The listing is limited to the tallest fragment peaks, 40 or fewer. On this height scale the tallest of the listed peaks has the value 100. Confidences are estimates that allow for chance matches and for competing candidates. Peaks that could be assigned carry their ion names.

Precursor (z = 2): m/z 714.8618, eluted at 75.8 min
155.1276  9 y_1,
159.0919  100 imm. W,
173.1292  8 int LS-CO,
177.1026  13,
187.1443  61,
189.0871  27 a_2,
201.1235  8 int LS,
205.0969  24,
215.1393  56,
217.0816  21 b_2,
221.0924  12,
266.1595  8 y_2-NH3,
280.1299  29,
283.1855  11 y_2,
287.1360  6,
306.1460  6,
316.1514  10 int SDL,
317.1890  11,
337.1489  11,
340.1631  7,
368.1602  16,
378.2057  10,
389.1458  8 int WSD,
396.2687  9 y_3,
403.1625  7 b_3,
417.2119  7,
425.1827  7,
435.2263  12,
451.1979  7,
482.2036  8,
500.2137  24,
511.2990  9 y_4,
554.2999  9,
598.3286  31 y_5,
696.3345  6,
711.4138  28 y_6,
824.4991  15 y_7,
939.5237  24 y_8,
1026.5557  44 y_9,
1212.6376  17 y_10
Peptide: SEWSDLLSDLQK[+8.0142] (99%)
Modifications: a heavy SILAC label on K12
Chemical formula: C56[13C]6H97N13[15N]2O23
Error: +4.7 ppm
Explained intensity: 53%
Bonds covered: 10 of 11
Protein's organism: Homo sapiens
Neutral mass: 1427.709 Da
Order taken from the database: S1-E2

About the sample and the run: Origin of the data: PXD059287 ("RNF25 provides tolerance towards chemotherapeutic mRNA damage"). Sample organism: Homo sapiens. Sample details: strain: HAP1; material: cells; dose: 5 µM; time: 4 hours; extract: diGly (ubiquitin remnant) peptide enrichment. Peptides were generated by digestion with trypsin. The spectra come from Q Exactive Plus, and fragmentation was by HCD.